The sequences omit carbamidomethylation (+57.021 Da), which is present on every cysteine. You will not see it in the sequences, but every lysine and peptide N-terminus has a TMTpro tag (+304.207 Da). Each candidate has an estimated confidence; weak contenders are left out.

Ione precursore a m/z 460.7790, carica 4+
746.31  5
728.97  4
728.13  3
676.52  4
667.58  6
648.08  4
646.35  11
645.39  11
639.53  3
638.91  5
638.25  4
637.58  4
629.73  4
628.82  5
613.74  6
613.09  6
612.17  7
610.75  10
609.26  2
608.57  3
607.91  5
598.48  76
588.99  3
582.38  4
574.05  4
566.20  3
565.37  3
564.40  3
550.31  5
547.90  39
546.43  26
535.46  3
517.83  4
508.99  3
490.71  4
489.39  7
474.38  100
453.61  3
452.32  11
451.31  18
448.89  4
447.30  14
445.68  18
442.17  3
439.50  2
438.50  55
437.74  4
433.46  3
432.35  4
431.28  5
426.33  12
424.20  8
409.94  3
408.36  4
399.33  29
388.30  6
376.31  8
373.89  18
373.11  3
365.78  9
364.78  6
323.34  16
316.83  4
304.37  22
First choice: AIGVTFPQDKR
Match probability: 0.99
Formula: C71[13C]14H140N18[15N]4O22; Precursor mass error: +0.3 ppm; Matched intensity: 60%; Cleavages seen: 7 of 10; Observed mass: 1839.087 Da; Residues whose order the peaks leave open: P7-D9, K10-R11
Fragment annotation: 304.37 y2(2+) +KR, 474.38 y5(2+) +PQD, 547.90 y6(2+) +F, 365.78 y6(3+), 598.48 y7(2+) +T, 399.33 y7(3+), 376.31 b1 +A, 489.39 b2 +I, 546.43 b3 +G, 645.39 b4 +V, 373.89 b5(2+) +T, 447.30 b6(2+) +F, 438.50 b6-H2O(2+)

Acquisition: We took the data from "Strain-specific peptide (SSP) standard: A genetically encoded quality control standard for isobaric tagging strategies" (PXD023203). Sample origin: Mus musculus. Proteins were digested with trypsin. Fragmentation by CID; spectra measured on Orbitrap Eclipse. Fragment masses are of low resolution, good to about 0.5 m/z.